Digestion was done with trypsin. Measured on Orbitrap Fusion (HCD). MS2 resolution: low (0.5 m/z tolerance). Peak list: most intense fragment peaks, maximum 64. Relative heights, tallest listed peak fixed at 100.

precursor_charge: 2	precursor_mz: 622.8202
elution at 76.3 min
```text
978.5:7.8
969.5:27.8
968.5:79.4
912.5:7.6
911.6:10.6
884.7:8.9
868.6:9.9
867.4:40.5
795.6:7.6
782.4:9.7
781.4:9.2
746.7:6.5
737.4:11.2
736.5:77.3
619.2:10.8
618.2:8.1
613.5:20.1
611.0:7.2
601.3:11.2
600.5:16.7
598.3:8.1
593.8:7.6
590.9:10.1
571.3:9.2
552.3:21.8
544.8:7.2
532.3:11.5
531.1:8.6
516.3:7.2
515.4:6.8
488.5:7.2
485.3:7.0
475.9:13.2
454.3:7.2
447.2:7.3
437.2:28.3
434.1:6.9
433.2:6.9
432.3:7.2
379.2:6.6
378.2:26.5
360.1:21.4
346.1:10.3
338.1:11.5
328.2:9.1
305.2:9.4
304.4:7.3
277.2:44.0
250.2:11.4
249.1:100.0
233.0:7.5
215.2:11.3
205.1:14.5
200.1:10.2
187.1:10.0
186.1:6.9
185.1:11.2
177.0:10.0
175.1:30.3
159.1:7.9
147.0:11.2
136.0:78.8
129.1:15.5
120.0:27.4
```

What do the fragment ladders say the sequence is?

The precursor is at m/z 622.8202, its charge is 2+, and its neutral mass is 1243.626 Da.

For the y series, read from the C-terminus and start from water plus a proton (19.018):
y1 175.1: +156.1 = R
y2 338.1: +163.0 = Y
y3 437.2: +99.1 = V
y4 552.3: +115.1 = D
y6 736.5: +184.2 = a gap that could be A + L/I, or P + S
y7 867.4: +130.9 = M
y8 968.5: +101.1 = T
The gap from the last y ion to the whole peptide (MH+) is 276.1, which corresponds to a gap that could be E + F, or E + M(+15.99), or L/I + Y

b series, N-terminal residue first, counted from a proton (1.007):
b2 277.2: +276.2 = a gap that could be E + F, or E + M(+15.99), or L/I + Y
b3 378.2: +101.0 = T

Sequence with mass gaps: {276.2}TM{184.2}DVYR.

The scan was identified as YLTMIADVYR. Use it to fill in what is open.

Gap 276.2 -> YL (276.147)
Gap 184.2 -> IA (184.121)
Calculated mass 1243.627 Da; observed 1243.626 Da.

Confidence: very high, 99%
Assignments: 175.1 (y1), 249.1 (a2), 277.2 (b2), 338.1 (y2), 360.1 (b3-H2O), 378.2 (b3), 379.2 (b3 M+1), 437.2 (y3), 552.3 (y4), 736.5 (y6), 737.4 (y6 M+1), 867.4 (y7), 968.5 (y8), 969.5 (y8 M+1)